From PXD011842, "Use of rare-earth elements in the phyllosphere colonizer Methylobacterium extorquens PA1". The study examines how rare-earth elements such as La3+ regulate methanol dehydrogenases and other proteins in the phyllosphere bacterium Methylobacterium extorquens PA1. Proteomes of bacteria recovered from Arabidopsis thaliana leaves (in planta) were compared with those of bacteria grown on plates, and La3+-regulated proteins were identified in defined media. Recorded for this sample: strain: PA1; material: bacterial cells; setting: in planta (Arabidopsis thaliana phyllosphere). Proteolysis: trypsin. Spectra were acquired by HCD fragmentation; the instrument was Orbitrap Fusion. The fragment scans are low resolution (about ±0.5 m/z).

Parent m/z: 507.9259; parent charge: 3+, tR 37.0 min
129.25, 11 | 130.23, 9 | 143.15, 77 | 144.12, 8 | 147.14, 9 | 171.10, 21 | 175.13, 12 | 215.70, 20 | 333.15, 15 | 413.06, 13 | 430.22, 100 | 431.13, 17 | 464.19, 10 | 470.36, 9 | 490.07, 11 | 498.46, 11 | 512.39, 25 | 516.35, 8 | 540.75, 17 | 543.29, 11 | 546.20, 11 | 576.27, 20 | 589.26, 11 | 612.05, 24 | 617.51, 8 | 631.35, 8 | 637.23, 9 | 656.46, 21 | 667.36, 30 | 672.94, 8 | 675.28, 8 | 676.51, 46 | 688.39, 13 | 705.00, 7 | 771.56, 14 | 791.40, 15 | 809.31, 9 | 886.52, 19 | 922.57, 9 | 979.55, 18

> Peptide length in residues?
Length: 15 residues.

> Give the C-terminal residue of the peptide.
Arginine, symbol R.

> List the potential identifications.
AVEAAGHDDLLPGTR
How sure: very high

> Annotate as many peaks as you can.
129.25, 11 ? | 130.23, 9 ? | 143.15, 77 a2 | 144.12, 8 ? | 147.14, 9 ? | 171.10, 21 b2 | 175.13, 12 y1 | 215.70, 20 y4^2+ | 333.15, 15 y3 | 413.06, 13 ? | 430.22, 100 y4 | 431.13, 17 y4 M+1 | 464.19, 10 ? | 470.36, 9 ? | 490.07, 11 ? | 498.46, 11 ? | 512.39, 25 y9^2+ | 516.35, 8 ? | 540.75, 17 y10^2+ | 543.29, 11 y5 | 546.20, 11 ? | 576.27, 20 y11^2+ | 589.26, 11 ? | 612.05, 24 y12^2+ | 617.51, 8 ? | 631.35, 8 ? | 637.23, 9 ? | 656.46, 21 y6 | 667.36, 30 y13-H2O^2+ | 672.94, 8 ? | 675.28, 8 ? | 676.51, 46 y13^2+ | 688.39, 13 ? | 705.00, 7 ? | 771.56, 14 y7 | 791.40, 15 ? | 809.31, 9 ? | 886.52, 19 y8 | 922.57, 9 ? | 979.55, 18 b10

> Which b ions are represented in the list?
b2 and b10.

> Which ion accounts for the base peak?
m/z 430.22 is y4: the last 4 residues (PGTR), charge 1+.

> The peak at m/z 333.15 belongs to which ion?
m/z 333.15: y3, the last 3 residues (GTR), charge 1+.